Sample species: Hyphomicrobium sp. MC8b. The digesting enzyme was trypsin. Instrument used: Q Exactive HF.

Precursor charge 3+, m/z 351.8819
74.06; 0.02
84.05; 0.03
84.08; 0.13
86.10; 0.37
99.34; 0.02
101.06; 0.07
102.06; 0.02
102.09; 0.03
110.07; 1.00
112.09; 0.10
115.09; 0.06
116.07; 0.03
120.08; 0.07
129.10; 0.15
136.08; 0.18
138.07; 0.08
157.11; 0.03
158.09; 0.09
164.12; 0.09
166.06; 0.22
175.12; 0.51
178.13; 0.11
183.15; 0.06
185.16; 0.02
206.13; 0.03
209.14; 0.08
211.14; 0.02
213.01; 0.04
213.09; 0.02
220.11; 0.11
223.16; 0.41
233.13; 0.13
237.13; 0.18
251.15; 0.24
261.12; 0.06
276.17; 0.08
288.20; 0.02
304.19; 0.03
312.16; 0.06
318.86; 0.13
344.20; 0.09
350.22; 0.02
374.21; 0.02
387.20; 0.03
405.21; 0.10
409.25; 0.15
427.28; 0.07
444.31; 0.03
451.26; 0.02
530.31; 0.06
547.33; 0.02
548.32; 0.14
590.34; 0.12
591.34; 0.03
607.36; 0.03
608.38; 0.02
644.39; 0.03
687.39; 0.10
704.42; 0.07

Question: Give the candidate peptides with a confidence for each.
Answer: VHLPYLRR (secure, 99%)

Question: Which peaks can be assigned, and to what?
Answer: {"175.12": "y1", "444.31": "y3", "607.36": "y4", "304.19": "y4^2", "704.42": "y5", "409.25": "y6^2", "318.86": "y7^3", "237.13": "b2", "350.22": "b3", "157.11": "y1-H2O", "158.09": "y1-NH3", "427.28": "y3-NH3", "590.34": "y4-NH3", "687.39": "y5-NH3", "344.20": "y5-NH3^2", "209.14": "a2", "183.15": "internal-LP-CO", "211.14": "internal-LP", "223.16": "internal-HL-CO", "233.13": "internal-PY-CO", "251.15": "internal-HL", "261.12": "internal-PY", "374.21": "internal-LPY", "530.31": "internal-PYLR", "86.10": "Imm-L/I", "110.07": "Imm-H", "112.09": "Imm-R-NH3", "136.08": "Imm-Y"}